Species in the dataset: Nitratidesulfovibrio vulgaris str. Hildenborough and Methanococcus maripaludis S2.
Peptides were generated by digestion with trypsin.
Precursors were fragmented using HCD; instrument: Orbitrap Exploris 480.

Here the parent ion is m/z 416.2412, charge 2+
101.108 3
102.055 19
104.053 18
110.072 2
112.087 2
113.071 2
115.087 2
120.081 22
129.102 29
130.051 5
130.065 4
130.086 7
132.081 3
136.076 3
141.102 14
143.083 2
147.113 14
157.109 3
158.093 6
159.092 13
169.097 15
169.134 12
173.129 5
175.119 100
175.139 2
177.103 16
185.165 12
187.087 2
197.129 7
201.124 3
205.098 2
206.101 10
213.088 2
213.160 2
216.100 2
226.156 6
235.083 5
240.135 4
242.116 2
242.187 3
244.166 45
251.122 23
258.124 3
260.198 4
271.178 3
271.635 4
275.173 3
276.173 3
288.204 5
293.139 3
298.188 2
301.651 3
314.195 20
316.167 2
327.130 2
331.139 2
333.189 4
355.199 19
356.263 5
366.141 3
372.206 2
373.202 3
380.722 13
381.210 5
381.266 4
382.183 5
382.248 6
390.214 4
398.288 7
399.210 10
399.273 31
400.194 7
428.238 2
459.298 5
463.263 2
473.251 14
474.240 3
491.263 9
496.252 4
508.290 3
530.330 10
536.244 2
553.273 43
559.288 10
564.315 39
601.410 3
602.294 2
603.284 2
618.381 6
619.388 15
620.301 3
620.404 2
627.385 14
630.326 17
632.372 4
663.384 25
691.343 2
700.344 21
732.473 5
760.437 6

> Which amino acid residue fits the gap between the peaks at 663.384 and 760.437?
Subtraction gives 97.053, which matches the residue mass of proline (P) (97.053).

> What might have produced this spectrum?
APVFIER
Conf.: probable, 85%

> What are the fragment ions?
102.055 [imm. E] | 112.087 [imm. R-NH3] | 120.081 [imm. F] | 141.102 [a2] | 157.109 [y1-H2O] | 158.093 [y1-NH3] | 169.097 [b2] | 175.119 [y1] | 372.206 [y6-NH3++] | 380.722 [y6++] | 564.315 [y4] | 663.384 [y5] | 760.437 [y6]
Likely co-fragmented peptide: KFNTEAWEPK [z=3] - 147.113 [y1] | 244.166 [y2] | 276.173 [b2] | 390.214 [b3] | 491.263 [b4] | 559.288 [y4] | 620.301 [b5] | 630.326 [y5] | 691.343 [b6]